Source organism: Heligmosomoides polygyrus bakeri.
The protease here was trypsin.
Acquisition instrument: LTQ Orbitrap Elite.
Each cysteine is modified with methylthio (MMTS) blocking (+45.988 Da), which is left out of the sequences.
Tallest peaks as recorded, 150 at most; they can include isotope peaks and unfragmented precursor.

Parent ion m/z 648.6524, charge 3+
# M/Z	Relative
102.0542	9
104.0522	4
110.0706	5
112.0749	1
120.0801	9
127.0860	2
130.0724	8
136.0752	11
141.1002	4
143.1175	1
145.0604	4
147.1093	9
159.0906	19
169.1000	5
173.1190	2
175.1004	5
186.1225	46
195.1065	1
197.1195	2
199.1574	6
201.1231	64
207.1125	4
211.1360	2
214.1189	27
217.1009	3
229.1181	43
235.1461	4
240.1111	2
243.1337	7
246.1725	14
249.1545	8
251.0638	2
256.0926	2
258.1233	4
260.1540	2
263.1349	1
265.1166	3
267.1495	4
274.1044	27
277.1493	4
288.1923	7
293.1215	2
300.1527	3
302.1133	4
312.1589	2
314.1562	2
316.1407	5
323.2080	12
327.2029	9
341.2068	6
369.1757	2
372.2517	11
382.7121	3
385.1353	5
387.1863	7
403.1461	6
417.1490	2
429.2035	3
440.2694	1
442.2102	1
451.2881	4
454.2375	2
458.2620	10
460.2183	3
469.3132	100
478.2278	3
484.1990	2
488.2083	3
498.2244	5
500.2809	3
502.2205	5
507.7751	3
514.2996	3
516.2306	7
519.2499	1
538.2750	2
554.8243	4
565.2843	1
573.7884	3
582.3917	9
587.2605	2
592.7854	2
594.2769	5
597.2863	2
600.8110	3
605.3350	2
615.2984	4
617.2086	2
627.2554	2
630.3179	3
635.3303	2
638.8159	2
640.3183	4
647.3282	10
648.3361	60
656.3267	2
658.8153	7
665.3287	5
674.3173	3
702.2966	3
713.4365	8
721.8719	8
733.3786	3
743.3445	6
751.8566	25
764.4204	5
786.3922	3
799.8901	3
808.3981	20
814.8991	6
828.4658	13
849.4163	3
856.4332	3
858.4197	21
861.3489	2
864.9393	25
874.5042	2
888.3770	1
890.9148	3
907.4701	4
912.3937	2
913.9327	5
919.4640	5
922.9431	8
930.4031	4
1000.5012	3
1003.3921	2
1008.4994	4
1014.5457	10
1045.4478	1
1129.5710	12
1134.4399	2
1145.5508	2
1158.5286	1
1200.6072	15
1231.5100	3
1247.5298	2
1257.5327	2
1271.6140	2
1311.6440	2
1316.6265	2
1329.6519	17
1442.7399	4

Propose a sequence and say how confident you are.
* VESGEIEADWDMLPPKK 99%

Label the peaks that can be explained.
469.3132 [y(4)], 582.3917 [y(5)], 713.4365 [y(6)], 828.4658 [y(7)], 1014.5457 [y(8)], 507.7751 [y(8)++], 1129.5710 [y(9)], 565.2843 [y(9)++], 1200.6072 [y(10)], 600.8110 [y(10)++], 1329.6519 [y(11)], 665.3287 [y(11)++], 1442.7399 [y(12)], 721.8719 [y(12)++], 786.3922 [y(13)++], 814.8991 [y(14)++], 858.4197 [y(15)++], 922.9431 [y(16)++], 229.1181 [b(2)], 615.2984 [b(6)], 930.4031 [b(9)], 1231.5100 [b(11)], 1311.6440 [y(11)-H2O], 656.3267 [y(11)-H2O++], 849.4163 [y(15)-H2O++], 913.9327 [y(16)-H2O++], 484.1990 [b(5)-H2O], 597.2863 [b(6)-H2O], 912.3937 [b(9)-H2O], 890.9148 [b(16)-NH3++], 201.1231 [a(2)], 145.0604 [int SG], 243.1337 [int EI], 256.0926 [int ESG-H2O], 274.1044 [int ESG], 300.1527 [int GEI], 302.1133 [int DW], 323.2080 [int PPK], 387.1863 [int SGEI], 403.1461 [int ESGE], 102.0542 [imm(E)], 104.0522 [imm(M)], 159.0906 [imm(W)]

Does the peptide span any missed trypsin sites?
Count: 1. Location: after K16.

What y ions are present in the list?
y4, y5, y6, y7, y8, y9, y10, y11, y12, y13, y14, y15 and y16.

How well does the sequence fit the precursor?
m/z calculated: 648.6522. Resulting error: +0.4 ppm.